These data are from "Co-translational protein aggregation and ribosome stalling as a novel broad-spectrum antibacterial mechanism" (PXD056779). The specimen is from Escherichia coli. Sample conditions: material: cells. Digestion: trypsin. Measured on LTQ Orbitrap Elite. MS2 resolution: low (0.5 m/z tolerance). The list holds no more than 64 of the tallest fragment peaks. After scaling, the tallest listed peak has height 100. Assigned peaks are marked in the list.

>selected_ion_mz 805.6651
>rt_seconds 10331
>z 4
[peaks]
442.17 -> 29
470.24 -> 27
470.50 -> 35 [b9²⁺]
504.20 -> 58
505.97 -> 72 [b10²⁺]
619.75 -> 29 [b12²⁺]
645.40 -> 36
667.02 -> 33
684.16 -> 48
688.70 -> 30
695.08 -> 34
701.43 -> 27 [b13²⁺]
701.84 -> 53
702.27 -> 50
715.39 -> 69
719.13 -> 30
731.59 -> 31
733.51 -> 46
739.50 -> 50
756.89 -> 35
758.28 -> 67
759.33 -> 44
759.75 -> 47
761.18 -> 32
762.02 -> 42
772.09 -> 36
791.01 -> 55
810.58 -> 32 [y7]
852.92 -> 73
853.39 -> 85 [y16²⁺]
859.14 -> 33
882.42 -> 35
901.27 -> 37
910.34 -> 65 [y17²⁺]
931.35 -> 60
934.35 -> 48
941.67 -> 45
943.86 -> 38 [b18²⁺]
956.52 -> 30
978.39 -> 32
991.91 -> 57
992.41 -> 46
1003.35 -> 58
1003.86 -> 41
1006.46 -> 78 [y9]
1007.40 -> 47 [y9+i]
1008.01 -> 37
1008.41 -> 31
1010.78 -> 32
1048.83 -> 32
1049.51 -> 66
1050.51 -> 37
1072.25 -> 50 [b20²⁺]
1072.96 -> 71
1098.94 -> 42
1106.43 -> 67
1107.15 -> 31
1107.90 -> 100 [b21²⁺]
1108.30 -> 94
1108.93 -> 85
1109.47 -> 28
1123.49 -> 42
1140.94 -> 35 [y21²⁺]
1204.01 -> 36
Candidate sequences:
* GSERSPVLLALDYNPTGDKEAPVYAC(cam)LVGK: 0.90
Elemental formula: C142H227N37O46S | Mass error: +1.0 ppm | Explained intensity: 23% | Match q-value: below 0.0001 | Protein: Peptidase B (pepB, P58473) | Protein positions: 166-195 | Observed mass: 3218.631 Da